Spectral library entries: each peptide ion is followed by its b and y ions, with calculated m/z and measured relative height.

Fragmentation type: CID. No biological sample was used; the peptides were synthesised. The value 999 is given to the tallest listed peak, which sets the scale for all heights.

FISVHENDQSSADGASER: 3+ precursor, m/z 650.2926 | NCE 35
196.100   1 <y_3^2>
260.130   3 <y_5^2>
261.160   83 <b_2>
292.663   4 <b_5^2>
304.162   34 <y_2>
317.643   8 <y_6^2>
348.192   14 <b_3>
353.162   13 <y_7^2>
357.184   3 <b_6^2>
391.194   235 <y_3>
396.678   36 <y_8^2>
414.206   6 <b_7^2>
440.194   59 <y_9^2>
447.260   10 <b_4>
462.231   159 <y_4>
471.719   46 <b_8^2>
504.223   104 <y_10^2>
519.252   496 <y_5>
535.749   209 <b_9^2>
561.737   103 <y_11^2>
579.265   285 <b_10^2>
584.319   76 <b_5>
618.758   71 <y_12^2>
622.781   126 <b_11^2>
634.279   999 <y_6>
658.299   11 <b_12^2>
683.279   21 <y_13^2>
705.316   517 <y_7>
713.362   20 <b_6>
715.813   441 <b_13^2>
744.323   72 <b_14^2>
751.809   27 <y_14^2>
779.842   155 <b_15^2>
792.348   393 <y_8>
801.343   25 <y_15^2>
823.358   38 <b_16^2>
827.405   96 <b_7>
844.859   755 <y_16^2>
879.380   383 <y_9>
887.879   36 <b_17^2>
901.401   16 <y_17^2>
942.432   100 <b_8>
1007.439   6 <y_10>
1070.490   102 <b_9>
1122.466   5 <y_11>
1157.522   53 <b_10>
1244.554   17 <b_11>
1315.591   5 <b_12>

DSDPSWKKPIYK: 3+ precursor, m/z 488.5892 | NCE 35
147.113   3 <y_1>
203.066   117 <b_2>
212.134   3 <y_3^2>
260.660   20 <y_4^2>
310.176   13 <y_2>
318.093   76 <b_3>
324.708   18 <y_5^2>
388.755   22 <y_6^2>
415.146   10 <b_4>
423.260   8 <y_3>
472.727   24 <b_8^2>
481.795   7 <y_7^2>
502.178   8 <b_5>
520.313   87 <y_4>
521.254   32 <b_9^2>
525.311   36 <y_8^2>
573.837   935 <y_9^2>
577.796   3 <b_10^2>
631.351   999 <y_10^2>
648.408   18 <y_5>
659.327   53 <b_11^2>
674.867   270 <y_11^2>
688.257   14 <b_6>
776.503   4 <y_6>
816.352   4 <b_7>
944.447   5 <b_8>
962.582   3 <y_7>
1049.614   1 <y_8>

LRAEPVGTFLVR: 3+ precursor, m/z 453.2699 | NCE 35
137.597   1 <y_2^2>
171.118   3 <b_3^2>
175.119   53 <y_1>
194.139   2 <y_3^2>
235.640   25 <b_4^2>
267.674   117 <y_4^2>
270.192   47 <b_2>
274.187   226 <y_2>
284.166   787 <b_5^2>
318.197   136 <y_5^2>
333.700   999 <b_6^2>
341.230   26 <b_3>
346.708   410 <y_6^2>
362.211   133 <b_7^2>
387.271   516 <y_3>
396.242   11 <y_7^2>
412.735   538 <b_8^2>
444.769   80 <y_8^2>
470.272   388 <b_4>
486.269   259 <b_9^2>
509.290   3 <y_9^2>
534.340   441 <y_4>
542.811   154 <b_10^2>
544.809   53 <y_10^2>
567.325   501 <b_5>
592.345   91 <b_11^2>
622.859   31 <y_11^2>
635.388   72 <y_5>
666.393   823 <b_6>
692.409   424 <y_6>
723.415   71 <b_7>
791.477   6 <y_7>
824.462   39 <b_8>
888.530   1 <y_8>
971.531   4 <b_9>
1084.615   1 <b_10>

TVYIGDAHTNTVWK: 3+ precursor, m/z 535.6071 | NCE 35
167.100   1 <y_2^2>
201.123   92 <b_2>
324.179   2 <y_5^2>
333.192   4 <y_2>
364.187   25 <b_3>
429.211   5 <b_8^2>
432.261   3 <y_3>
443.233   6 <y_7^2>
477.271   24 <b_4>
478.751   63 <y_8^2>
479.735   8 <b_9^2>
564.775   86 <y_10^2>
587.280   5 <b_11^2>
621.317   113 <y_11^2>
636.815   7 <b_12^2>
647.351   8 <y_5>
649.319   15 <b_6>
702.849   999 <y_12^2>
720.356   7 <b_7>
729.854   10 <b_13^2>
748.399   3 <y_6>
752.383   17 <y_13^2>
857.415   2 <b_8>
885.458   3 <y_7>
956.495   3 <y_8>
958.463   1 <b_9>
1071.522   1 <y_9>
1072.506   1 <b_10>
1128.543   2 <y_10>
1173.553   1 <b_11>
1272.622   1 <b_12>

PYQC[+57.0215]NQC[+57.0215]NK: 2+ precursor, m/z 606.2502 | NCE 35
261.123   384 <b_2>
261.156   384 <y_2>
275.126   27 <y_4^2>
332.148   97 <y_5^2>
389.182   156 <b_3>
412.163   22 <y_6^2>
421.186   192 <y_3>
476.192   184 <y_7^2>
549.213   470 <b_4>
549.245   470 <y_4>
557.724   999 <y_8^2>
663.255   350 <b_5>
663.288   350 <y_5>
791.314   282 <b_6>
823.319   602 <y_6>
951.345   958 <b_7>
951.377   958 <y_7>
1065.388   151 <b_8>
1114.440   193 <y_8>

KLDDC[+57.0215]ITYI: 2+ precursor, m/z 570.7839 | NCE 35
236.624   2 <b_4^2>
242.186   17 <b_2>
295.165   623 <y_2>
357.213   57 <b_3>
373.181   11 <b_6^2>
396.213   260 <y_3>
472.240   93 <b_4>
505.237   848 <b_8^2>
509.297   74 <y_4>
632.271   51 <b_5>
669.328   51 <y_5>
745.355   427 <b_6>
784.355   22 <y_6>
846.403   943 <b_7>
899.382   19 <y_7>
1009.466   999 <b_8>

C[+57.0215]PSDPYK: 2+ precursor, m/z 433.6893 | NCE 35
147.113   29 <y_1>
258.091   27 <b_2>
305.148   3 <y_5^2>
310.176   25 <y_2>
345.123   17 <b_3>
353.674   37 <y_6^2>
407.229   999 <y_3>
460.150   681 <b_4>
522.256   33 <y_4>
557.202   9 <b_5>
609.288   99 <y_5>
706.341   41 <y_6>
720.266   50 <b_6>

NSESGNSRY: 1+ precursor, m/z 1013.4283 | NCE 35
331.125   7 <b_3>
338.182   16 <y_2>
418.157   5 <b_4>
425.214   33 <y_3>
475.178   9 <b_5>
539.257   20 <y_4>
589.221   33 <b_6>
596.279   63 <y_5>
676.253   37 <b_7>
683.311   999 <y_6>
812.353   77 <y_7>
832.354   682 <b_8>
899.385   75 <y_8>

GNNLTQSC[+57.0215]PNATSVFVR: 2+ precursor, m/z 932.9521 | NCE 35
274.187   12 <y_2>
286.115   17 <b_3>
399.199   37 <b_4>
421.256   219 <y_3>
447.246   5 <y_8^2>
495.772   2 <y_9^2>
500.246   37 <b_5>
520.324   53 <y_4>
575.787   2 <y_10^2>
607.356   206 <y_5>
619.303   1 <y_11^2>
628.305   65 <b_6>
683.333   12 <y_12^2>
708.404   146 <y_6>
715.337   57 <b_7>
733.856   42 <y_13^2>
779.441   69 <y_7>
790.398   35 <y_14^2>
847.420   71 <y_15^2>
875.368   156 <b_8>
893.484   42 <y_8>
904.441   56 <y_16^2>
972.420   43 <b_9>
990.537   999 <y_9>
1086.463   33 <b_10>
1150.567   435 <y_10>
1157.500   57 <b_11>
1237.599   569 <y_11>
1258.548   63 <b_12>
1345.580   20 <b_13>
1365.658   268 <y_12>
1444.649   99 <b_14>
1466.706   343 <y_13>
1579.790   10 <y_14>
1591.717   25 <b_15>
1690.785   76 <b_16>
1693.833   1 <y_15>

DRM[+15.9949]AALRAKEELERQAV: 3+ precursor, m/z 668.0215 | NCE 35
210.089   11 <b_3^2>
237.145   36 <y_4^2>
272.135   234 <b_2>
281.126   30 <b_5^2>
317.182   40 <y_3>
358.208   44 <y_6^2>
415.719   312 <b_7^2>
419.171   66 <b_3>
451.237   69 <b_8^2>
473.283   644 <y_4>
487.251   72 <y_8^2>
490.208   101 <b_4>
515.285   465 <b_9^2>
551.299   690 <y_9^2>
561.245   167 <b_5>
579.806   317 <b_10^2>
586.817   512 <y_10^2>
602.326   836 <y_5>
644.327   678 <b_11^2>
674.329   58 <b_6>
700.869   57 <b_12^2>
715.410   708 <y_6>
721.410   157 <y_12^2>
765.391   723 <b_13^2>
792.447   999 <y_14^2>
830.430   102 <b_7>
843.441   237 <b_14^2>
844.452   890 <y_7>
865.965   753 <y_15^2>
901.467   44 <b_8>
907.471   106 <b_15^2>
973.495   370 <y_8>
1029.562   6 <b_9>
1101.590   115 <y_9>
1172.627   277 <y_10>
1287.647   4 <b_11>
1529.774   1 <b_13>

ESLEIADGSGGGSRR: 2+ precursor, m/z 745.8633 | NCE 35
217.082   4 <b_2>
330.166   41 <b_3>
331.220   10 <y_2>
338.678   9 <y_7^2>
367.189   713 <y_8^2>
418.252   6 <y_3>
424.702   38 <y_9^2>
459.209   85 <b_4>
460.221   30 <y_10^2>
475.274   11 <y_4>
516.763   238 <y_11^2>
532.295   19 <y_5>
572.293   124 <b_5>
581.284   25 <y_12^2>
589.316   21 <y_6>
637.826   58 <y_13^2>
643.330   40 <b_6>
676.349   17 <y_7>
681.342   377 <y_14^2>
733.370   999 <y_8>
758.357   94 <b_7>
815.378   4 <b_8>
848.397   42 <y_9>
902.410   214 <b_9>
919.434   27 <y_10>
959.432   4 <b_10>
1016.453   35 <b_11>
1032.518   10 <y_11>
1073.475   2 <b_12>
1160.507   3 <b_13>
1161.561   4 <y_12>
1274.645   3 <y_13>
1316.608   68 <b_14>
1361.677   2 <y_14>

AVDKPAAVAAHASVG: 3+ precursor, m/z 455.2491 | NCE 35
171.113   17 <b_2>
175.108   31 <y_2>
256.147   3 <b_5^2>
262.140   3 <y_3>
271.140   8 <y_6^2>
286.140   4 <b_3>
291.666   2 <b_6^2>
306.659   40 <y_7^2>
327.184   17 <b_7^2>
333.177   11 <y_4>
356.193   55 <y_8^2>
376.719   95 <b_8^2>
412.237   98 <b_9^2>
427.230   42 <y_10^2>
447.756   5 <b_10^2>
470.236   10 <y_5>
475.756   2 <y_11^2>
511.287   11 <b_5>
516.285   33 <b_11^2>
539.804   6 <y_12^2>
541.273   50 <y_6>
551.804   42 <b_12^2>
582.325   20 <b_6>
595.320   623 <b_13^2>
597.317   136 <y_13^2>
612.310   93 <y_7>
644.854   999 <b_14^2>
646.852   16 <y_14^2>
653.362   54 <b_7>
711.378   8 <y_8>
752.430   24 <b_8>
782.416   1 <y_9>
823.467   1 <b_9>
894.504   1 <b_10>
950.505   1 <y_11>
1189.632   1 <b_13>

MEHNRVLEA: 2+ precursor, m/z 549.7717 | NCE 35
219.098   6 <y_2>
261.090   40 <b_2>
294.179   3 <y_5^2>
332.182   15 <y_3>
351.201   20 <y_6^2>
384.185   39 <b_6^2>
398.149   17 <b_3>
431.250   24 <y_4>
484.251   162 <y_8^2>
505.248   999 <b_8^2>
512.192   96 <b_4>
587.351   10 <y_5>
668.293   17 <b_5>
701.394   20 <y_6>
767.362   24 <b_6>
838.453   90 <y_7>
880.446   47 <b_7>
967.496   24 <y_8>
1009.488   31 <b_8>